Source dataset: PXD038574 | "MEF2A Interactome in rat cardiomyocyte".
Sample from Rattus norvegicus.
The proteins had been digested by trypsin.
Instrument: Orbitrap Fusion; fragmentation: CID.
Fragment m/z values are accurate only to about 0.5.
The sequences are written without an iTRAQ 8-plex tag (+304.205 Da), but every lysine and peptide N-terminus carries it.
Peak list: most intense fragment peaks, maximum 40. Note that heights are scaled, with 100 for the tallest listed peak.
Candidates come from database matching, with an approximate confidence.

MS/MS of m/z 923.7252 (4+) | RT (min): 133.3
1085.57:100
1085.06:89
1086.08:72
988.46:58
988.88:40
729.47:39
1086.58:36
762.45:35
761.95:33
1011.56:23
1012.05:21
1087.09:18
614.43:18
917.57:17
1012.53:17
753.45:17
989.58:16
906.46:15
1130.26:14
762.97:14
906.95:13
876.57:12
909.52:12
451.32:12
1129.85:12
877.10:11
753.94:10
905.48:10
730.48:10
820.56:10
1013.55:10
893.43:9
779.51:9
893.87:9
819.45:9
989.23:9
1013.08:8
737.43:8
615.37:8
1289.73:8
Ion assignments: {"451.32": "y1", "614.43": "y2", "729.47": "y3", "761.95": "y11(2+)", "906.46": "y14(2+)", "1011.56": "b12(2+)", "1085.06": "b13(2+)", "730.48": "y3 M+1"}
Match: FSKEEIDQM(ox)FAAFPPDVTGNLDYK as its M+1 isotope (about even, 60%); FSKEEIDQ(deam)M(ox)FAAFPPDVTGNLDYK (less likely, 20%)
Either deamidation, or the instrument picked a heavier isotope.
Precursor neutral mass: 3690.872 Da (M+1 peak)